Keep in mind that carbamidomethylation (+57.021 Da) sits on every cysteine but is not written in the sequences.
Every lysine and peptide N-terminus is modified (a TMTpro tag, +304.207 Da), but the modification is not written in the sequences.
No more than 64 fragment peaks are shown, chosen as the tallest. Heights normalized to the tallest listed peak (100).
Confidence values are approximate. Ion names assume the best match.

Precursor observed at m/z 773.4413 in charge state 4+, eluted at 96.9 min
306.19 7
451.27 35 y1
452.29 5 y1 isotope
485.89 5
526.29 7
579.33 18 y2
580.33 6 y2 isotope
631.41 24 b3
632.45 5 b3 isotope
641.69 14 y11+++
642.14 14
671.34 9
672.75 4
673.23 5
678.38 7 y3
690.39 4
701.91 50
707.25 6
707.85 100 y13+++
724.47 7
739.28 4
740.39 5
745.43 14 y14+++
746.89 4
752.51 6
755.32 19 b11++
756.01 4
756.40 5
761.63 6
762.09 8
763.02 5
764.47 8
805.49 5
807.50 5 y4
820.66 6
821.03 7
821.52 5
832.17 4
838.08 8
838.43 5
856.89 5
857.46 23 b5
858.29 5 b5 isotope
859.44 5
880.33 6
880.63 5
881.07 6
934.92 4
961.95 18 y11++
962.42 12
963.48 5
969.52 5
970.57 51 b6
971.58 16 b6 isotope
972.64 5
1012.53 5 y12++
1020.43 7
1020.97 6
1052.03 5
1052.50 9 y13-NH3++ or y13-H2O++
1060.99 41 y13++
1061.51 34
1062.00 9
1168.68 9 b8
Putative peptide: INVPELPTPDEDNKLEVQK
Estimated confidence: 0.99
Modifications: only the fixed ones; Molecular formula: C119[13C]21H231N27[15N]6O43; Precursor error: -2.2 ppm; Order not shown by the fragments: I1-V3, P4-E5, P9-E11, D12-L15

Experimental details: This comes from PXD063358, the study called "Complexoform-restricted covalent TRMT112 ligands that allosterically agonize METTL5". Material from Homo sapiens was analysed. Sample details: strain: Ramos; material: cells; extract: streptavidin enrichment of probe-labelled proteins (protein-directed ABPP); method: TMT multiplex, MS3, Orbitrap; multiplexed conditions: DMSO or competitors FWG-1A, FWG-1B, FWG-2A, FWG-2B (50 µM, 3 h) followed by alkyne probes FWG-3A, FWG-3B, FWG-4A, FWG-4B (10 µM, 1 h); fraction: 07. Digestion of the proteins employed trypsin. The data were collected using CID fragmentation. MS2 resolution: low (0.5 m/z tolerance).